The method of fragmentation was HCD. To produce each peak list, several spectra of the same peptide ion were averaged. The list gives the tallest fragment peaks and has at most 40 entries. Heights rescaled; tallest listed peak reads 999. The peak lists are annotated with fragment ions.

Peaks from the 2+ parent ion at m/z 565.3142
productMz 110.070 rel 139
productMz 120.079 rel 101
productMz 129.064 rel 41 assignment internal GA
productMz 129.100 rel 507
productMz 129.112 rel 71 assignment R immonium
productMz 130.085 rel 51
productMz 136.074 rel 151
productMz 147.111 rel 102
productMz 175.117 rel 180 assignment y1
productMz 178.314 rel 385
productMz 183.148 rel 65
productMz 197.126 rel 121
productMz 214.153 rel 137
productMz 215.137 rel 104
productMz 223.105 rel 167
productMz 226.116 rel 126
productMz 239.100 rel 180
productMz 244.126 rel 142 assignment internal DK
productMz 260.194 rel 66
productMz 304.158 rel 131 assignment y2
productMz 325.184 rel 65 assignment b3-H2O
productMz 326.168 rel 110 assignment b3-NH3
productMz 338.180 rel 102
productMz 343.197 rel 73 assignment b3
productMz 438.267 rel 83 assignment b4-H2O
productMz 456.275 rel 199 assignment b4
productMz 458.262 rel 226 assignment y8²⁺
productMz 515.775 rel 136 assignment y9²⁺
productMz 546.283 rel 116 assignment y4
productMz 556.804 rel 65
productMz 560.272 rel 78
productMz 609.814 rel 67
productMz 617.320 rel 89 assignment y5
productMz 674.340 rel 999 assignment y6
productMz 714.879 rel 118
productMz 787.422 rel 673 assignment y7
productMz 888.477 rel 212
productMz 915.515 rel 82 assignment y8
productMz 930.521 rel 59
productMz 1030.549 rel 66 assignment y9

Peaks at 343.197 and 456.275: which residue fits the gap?
Difference 113.078, in line with leucine or isoleucine (L/I) (residue mass 113.084).

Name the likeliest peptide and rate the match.
VDKLGALEER (almost certain)

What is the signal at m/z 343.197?
The annotation at m/z 343.197 is b3, which stands for the first 3 residues (VDK), charge 1+.

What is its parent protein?
Serine--tRNA ligase (serS, P0A8L1), residues 27 to 36.

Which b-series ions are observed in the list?
b3 and b4.